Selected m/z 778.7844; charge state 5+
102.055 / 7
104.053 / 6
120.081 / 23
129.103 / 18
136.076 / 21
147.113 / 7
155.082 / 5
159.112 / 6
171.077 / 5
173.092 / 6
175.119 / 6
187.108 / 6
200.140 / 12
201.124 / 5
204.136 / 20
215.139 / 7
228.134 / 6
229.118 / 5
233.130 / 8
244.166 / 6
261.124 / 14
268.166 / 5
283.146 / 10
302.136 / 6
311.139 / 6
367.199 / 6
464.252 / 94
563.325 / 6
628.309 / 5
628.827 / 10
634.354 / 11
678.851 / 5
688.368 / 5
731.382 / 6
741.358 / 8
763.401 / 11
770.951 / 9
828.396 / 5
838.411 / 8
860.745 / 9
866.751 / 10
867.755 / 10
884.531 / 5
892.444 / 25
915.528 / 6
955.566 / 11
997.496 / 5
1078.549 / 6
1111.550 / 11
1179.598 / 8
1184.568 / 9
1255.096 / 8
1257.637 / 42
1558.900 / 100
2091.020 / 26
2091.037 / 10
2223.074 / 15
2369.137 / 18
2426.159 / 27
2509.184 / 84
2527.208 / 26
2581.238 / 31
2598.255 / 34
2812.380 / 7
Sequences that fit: {"ATEMKPFLMKPNHHELGEMFGTAITSVEEAVPYGK": "99%"}
PTMs: none
Chemical formula: C174H269N43O52S3
Calculated monoisotopic mass: 3888.8889 Da
Explained intensity: 71%
Cleavages seen: 18 of 34
From protein: 1-phosphofructokinase (fruK, O31714)
Position in protein: 170-204
Taxon: Bacillus subtilis
Neutral mass: 3888.886 Da
Annotated peaks:
147.113 y(1)
204.136 y(2)
367.199 y(3)
464.252 y(4)
563.325 y(5)
634.354 y(6)
763.401 y(7)
892.444 y(8)
1078.549 y(10)
1179.598 y(11)
173.092 b(2)
302.136 b(3)
2091.020 b(18)
1111.550 b(19) 2+
741.358 b(19) 3+
2369.137 b(20)
2426.159 b(21)
2527.208 b(22)
2598.255 b(23)
866.751 b(23) 3+
2812.380 b(25)
129.103 y(1)-H2O
187.108 y(2)-NH3
155.082 b(2)-H2O
1257.637 b(11)-NH3
628.827 b(11)-H2O 2+
2509.184 b(22)-H2O
1255.096 b(22)-H2O 2+
2581.238 b(23)-NH3
201.124 internal-VE-CO
215.139 internal-IT
229.118 internal-VE
233.130 internal-PY-CO
261.124 internal-PY
268.166 internal-AVP
102.055 immonium E
104.053 immonium M
120.081 immonium F
136.076 immonium Y

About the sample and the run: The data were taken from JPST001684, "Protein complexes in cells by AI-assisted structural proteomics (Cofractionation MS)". Organism of origin: Bacillus subtilis subsp. subtilis str. 168. Recorded for this sample: strain: 168. Digestion enzyme: trypsin. MS instrument: Q Exactive.